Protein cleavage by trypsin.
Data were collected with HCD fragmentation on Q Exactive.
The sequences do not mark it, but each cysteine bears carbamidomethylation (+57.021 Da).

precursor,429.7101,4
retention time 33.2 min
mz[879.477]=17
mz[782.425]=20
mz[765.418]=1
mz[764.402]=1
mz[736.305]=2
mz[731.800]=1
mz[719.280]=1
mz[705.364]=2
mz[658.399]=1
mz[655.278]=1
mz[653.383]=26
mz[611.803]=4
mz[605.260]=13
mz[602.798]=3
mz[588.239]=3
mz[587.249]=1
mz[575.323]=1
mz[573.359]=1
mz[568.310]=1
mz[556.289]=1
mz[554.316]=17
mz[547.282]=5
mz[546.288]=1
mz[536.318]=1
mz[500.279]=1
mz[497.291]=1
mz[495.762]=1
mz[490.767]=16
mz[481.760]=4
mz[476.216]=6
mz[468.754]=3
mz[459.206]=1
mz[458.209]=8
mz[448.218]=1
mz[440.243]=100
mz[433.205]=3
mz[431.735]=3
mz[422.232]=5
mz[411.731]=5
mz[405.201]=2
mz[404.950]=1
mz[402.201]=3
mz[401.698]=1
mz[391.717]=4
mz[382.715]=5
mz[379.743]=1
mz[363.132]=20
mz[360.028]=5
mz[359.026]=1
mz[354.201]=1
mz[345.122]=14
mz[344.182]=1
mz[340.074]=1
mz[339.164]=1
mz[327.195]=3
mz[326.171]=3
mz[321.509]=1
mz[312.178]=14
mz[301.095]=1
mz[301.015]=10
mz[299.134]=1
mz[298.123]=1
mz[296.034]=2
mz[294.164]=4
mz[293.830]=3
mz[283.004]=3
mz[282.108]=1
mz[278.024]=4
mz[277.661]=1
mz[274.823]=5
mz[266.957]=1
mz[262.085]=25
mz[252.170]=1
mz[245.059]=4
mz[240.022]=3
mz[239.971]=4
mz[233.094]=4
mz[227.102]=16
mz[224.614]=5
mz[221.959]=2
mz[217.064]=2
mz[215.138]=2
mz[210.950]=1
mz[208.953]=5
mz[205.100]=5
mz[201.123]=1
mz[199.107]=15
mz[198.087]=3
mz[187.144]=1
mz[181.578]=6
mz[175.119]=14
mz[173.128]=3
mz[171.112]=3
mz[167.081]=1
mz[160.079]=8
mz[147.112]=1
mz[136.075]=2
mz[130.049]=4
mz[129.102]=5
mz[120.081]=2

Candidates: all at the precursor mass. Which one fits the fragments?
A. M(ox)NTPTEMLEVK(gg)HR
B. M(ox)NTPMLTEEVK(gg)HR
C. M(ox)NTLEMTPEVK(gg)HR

Answer C: M(ox)NTLEMTPEVK(gg)HR. In terms of matched b and y ions, the counts are 10 for A, 10 for B and 18 for C.

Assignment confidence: confident
What each peak is:
171.112  internal TP-CO
175.119  y1
187.144  internal TL-CO
198.087  b2-CH4SO
199.107  internal TP
205.100  internal MT-CO
215.138  internal TL
227.102  internal PE
233.094  internal MT
245.059  b2-NH3
262.085  b2
277.661  y3++
293.830  y6+++
294.164  y2-H2O
299.134  b3-CH4SO
312.178  y2
326.171  internal PEV
327.195  y4++
344.182  internal TLE
345.122  b3-H2O
363.132  b3
382.715  y5-H2O++
391.717  y5++
440.243  y6++
448.218  a4
458.209  b4-H2O
476.216  b4
481.760  y7-H2O++
490.767  y7++
547.282  y8-H2O++
554.316  y3
556.289  y8++
568.310  internal PEVK(gg)
587.249  b5-H2O
605.260  b5
611.803  y9-H2O++
653.383  y4
705.364  internal PEVK(gg)H
736.305  b6
782.425  y5
879.477  y6